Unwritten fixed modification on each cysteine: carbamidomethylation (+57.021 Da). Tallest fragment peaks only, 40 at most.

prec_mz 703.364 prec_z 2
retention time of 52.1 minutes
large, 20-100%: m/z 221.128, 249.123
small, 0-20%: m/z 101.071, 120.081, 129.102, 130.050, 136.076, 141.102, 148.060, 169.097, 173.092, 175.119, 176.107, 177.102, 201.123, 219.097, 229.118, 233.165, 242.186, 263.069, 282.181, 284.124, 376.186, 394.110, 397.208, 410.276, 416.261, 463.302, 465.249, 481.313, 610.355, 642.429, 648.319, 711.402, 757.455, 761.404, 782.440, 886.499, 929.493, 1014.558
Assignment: TFLDPALKAETAE
Conf.: 0.99
Runners-up: none close
Formula: C63H100N14O22
Bond coverage: 7 of 12
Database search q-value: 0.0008
Source protein: Photosystem II protein PsbQ (Synpcc7942_1678, Q31ML1)
Residues: 123-135
Termini: one end was not made by the enzyme
Assigned peaks: immonium F 120.081 | y1-H2O 130.050 | PA-CO internal 141.102 | y1 148.060 | PA internal 169.097 | TA internal 173.092 | LD-CO internal 201.123 | y2 219.097 | a2 221.128 | LD internal 229.118 | LK internal 242.186 | b2 249.123 | PAL internal 282.181 | DPA internal 284.124 | FLD internal 376.186 | LDPA internal 397.208 | PALK internal 410.276 | y9++ 465.249 | PALKA internal 481.313 | PALKAE internal 610.355 | y6 648.319 | y7 761.404 | b8 886.499 | y9 929.493

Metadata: Taxon: Synechococcus elongatus PCC 7942 = FACHB-805. Sample details: strain: PCC 7942; material: isolated thylakoid membranes; genotype: wild type; medium: BG11; treatment: growth light (40 µmol photons m-2 s-1); time: 14 days. The proteins had been digested by trypsin. Recorded on Q Exactive.